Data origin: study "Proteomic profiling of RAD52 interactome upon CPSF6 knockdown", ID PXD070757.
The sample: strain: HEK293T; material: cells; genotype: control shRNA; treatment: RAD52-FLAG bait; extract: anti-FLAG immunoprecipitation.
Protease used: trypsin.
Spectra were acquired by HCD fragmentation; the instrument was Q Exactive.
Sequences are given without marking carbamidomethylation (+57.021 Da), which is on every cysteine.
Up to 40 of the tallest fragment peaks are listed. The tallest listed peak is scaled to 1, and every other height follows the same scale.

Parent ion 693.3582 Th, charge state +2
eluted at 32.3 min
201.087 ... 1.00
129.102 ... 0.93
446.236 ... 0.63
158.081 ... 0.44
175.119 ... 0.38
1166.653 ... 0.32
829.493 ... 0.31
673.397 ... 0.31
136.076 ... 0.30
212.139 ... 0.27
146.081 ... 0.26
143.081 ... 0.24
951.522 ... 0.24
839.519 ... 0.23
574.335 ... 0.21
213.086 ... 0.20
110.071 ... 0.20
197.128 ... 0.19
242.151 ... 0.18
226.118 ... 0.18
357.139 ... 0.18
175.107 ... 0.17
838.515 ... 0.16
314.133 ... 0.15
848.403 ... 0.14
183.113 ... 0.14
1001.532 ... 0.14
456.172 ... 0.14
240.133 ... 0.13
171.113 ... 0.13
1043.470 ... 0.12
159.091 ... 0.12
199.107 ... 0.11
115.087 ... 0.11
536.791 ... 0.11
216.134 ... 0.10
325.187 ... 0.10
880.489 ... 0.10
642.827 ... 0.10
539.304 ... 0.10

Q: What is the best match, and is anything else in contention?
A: TPDAGDGVVKPSSR (fairly confident)

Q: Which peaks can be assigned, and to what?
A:
- y4, 446.24
- y1, 175.12
- y8, 829.49
- y6, 673.40
- y5, 574.34
- b3, 314.13
- y10, 1001.53
- int PDAGD, 456.17
- a2, 171.11
- b2, 199.11
- y11²⁺, 536.79
- y13²⁺, 642.83

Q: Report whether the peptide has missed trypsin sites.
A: The peptide contains none.

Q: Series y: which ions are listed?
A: y1, y4, y5, y6, y8, y10, y11 and y13.

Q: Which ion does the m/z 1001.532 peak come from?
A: The ion at m/z 1001.532 is y10, corresponding to the last 10 residues (GDGVVKPSSR), charge 1+.